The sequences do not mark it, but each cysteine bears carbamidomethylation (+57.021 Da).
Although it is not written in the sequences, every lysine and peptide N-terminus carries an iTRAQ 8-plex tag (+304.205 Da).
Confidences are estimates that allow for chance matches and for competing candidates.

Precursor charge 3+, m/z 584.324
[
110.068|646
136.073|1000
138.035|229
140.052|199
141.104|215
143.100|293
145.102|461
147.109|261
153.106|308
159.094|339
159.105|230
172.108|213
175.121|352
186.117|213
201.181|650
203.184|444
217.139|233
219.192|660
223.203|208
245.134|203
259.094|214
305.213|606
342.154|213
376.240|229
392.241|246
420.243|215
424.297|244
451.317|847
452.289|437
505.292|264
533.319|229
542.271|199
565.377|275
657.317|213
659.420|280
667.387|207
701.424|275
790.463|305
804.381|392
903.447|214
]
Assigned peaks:
* 451.317 = y1
* 667.387 = y3
* 505.292 = b2
* 790.463 = b5
* 701.424 = b4-H2O
* 136.073 = imm(Y)
* 305.213 = tag ion
First choice: AELTAYMESK
Probability correct: 65%
Competing matches: DLRTM(+15.99)FTDK (confidence 10%)
Neutral mass: 1749.950 Da

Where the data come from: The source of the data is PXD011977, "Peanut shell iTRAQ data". This sample is of Arachis hypogaea origin. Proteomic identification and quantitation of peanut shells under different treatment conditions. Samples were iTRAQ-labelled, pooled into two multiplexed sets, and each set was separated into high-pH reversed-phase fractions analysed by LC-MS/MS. Digest: trypsin. Spectrometer: TripleTOF 5600.